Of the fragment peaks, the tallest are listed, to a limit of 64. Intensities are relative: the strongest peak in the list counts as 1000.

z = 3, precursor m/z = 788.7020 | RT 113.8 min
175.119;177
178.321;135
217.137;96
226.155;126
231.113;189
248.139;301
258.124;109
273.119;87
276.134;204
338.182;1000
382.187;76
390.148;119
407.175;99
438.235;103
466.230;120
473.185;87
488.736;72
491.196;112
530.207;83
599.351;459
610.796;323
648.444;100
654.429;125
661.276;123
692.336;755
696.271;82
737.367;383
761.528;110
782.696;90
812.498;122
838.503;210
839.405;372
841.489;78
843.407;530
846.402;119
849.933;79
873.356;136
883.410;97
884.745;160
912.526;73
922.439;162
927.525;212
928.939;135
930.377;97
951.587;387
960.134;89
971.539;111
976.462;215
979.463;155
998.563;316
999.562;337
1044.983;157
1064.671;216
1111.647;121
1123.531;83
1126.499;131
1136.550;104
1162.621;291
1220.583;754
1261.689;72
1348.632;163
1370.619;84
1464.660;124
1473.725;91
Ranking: {"QFMTGNPDGPVPFHFPAADYR": "99%"}
Chemical formula: C109H150N28O30S | Backbone bonds with an ion: 12 of 20 | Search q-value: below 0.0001 | Stretches of unproven order: Q1-F2, G5-N6, P7-D8, G9-V11, P16-D19
Labelled peaks: 338.182 y2 | 692.336 y6 | 1220.583 y10 | 843.407 y15^2+ | 737.367 y13^2+ | 839.405 y7 | 610.796 y10^2+ | 248.139 a2 | 976.462 y8 | 276.134 b2 | 175.119 y1 | 1044.983 y19^2+ | 979.463 y18^2+ | 873.356 b8-18 | 928.939 y17^2+ | 1126.499 b11-18 | 661.276 b6-18 | 466.230 internal-PDGPV | 390.148 b3-17 | 491.196 b4-17 | 258.124 b2-18 | 407.175 b3 | 930.377 b9-18 | 1473.725 y13 | 782.696 parent-18^3+ | 273.119 internal-TGN | 1370.619 b13-18 | 1123.531 y9 | 382.187 internal-PFH | 488.736 y8^2+
Probable second peptide in the scan: TTTPKPLVLIILDGFGHSESHHDNAVYSANKPVLDR (5+), giving 599.351 y5 | 838.503 b8 | 841.489 y7 | 912.526 y8 | 951.587 b9 | 999.562 y9 | 1064.671 b10 | 1162.621 y10 | 1261.689 y11

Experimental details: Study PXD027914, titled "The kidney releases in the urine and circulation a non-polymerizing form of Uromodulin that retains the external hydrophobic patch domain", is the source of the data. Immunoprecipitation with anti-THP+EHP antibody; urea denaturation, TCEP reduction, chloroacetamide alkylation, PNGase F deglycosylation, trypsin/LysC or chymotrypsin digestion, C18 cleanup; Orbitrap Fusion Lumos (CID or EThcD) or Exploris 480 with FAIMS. Sample details: organism: Homo sapiens; method: Orbitrap Fusion Lumos, trypsin digest, EThcD. Digest: trypsin. Fragmentation | HCD.